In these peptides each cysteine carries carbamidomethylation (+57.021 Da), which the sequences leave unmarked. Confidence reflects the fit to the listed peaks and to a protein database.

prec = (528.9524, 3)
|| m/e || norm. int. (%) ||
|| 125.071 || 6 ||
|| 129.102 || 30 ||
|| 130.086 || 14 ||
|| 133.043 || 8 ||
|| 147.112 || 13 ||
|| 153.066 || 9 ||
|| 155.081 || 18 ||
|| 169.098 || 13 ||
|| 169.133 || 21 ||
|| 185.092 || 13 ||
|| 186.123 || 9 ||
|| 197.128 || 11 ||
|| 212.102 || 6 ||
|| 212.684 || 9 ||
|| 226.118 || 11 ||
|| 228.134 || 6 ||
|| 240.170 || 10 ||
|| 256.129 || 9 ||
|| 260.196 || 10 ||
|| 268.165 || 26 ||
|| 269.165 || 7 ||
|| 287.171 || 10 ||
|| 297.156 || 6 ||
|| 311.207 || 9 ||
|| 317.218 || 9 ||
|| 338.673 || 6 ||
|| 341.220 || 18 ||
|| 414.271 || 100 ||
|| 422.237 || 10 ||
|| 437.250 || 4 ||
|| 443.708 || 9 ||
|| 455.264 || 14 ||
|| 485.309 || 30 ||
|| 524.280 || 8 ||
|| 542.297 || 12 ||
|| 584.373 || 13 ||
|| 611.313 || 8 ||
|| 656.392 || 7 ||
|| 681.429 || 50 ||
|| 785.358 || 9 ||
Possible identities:
1) KGTPASCTTPVAPGIK, 99%
PTMs: only the fixed ones | Elemental formula: C68H117N19O22S | Monoisotopic mass: 1583.8341 Da | Precursor mass error: +0.8 ppm | Intensity explained: 85% | Bonds covered: 11 of 15 | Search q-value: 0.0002 | Protein: Formate dehydrogenase subunit alpha (HYPDE_35923, N0BEB5) | Location: 77-92 | Precursor neutral mass: 1583.835 Da | Order not fixed by the main ion series: K1-G2, P4-A5, C7-T9
Interpreted peaks: 147.11 [y1]; 260.20 [y2]; 317.22 [y3]; 414.27 [y4]; 485.31 [y5]; 584.37 [y6]; 681.43 [y7]; 341.22 [y7 2+]; 186.12 [b2]; 287.17 [b3]; 455.26 [b5]; 228.13 [b5 2+]; 542.30 [b6]; 129.10 [y1-H2O]; 130.09 [y1-NH3]; 169.10 [b2-NH3]; 269.17 [b3-H2O]; 437.25 [b5-H2O]; 524.28 [b6-H2O]; 785.36 [b8-H2O]; 443.71 [b9-H2O 2+]; 155.08 [internal-PG]; 169.13 [internal-PV-CO]; 197.13 [internal-PV]; 226.12 [internal-APG]; 256.13 [internal-GTP]; 268.17 [internal-PVA]; 422.24 [internal-PVAPG]; 133.04 [immonium C(cam)]

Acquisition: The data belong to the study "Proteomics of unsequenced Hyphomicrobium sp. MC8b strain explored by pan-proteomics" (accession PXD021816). Species sampled: Hyphomicrobium sp. MC8b. Recorded for this sample: strain: MC8b; material: cells; medium: mineral minimal medium; time: exponential phase; genome: PRJEB40967. Digestion: trypsin. These spectra were measured on Q Exactive HF.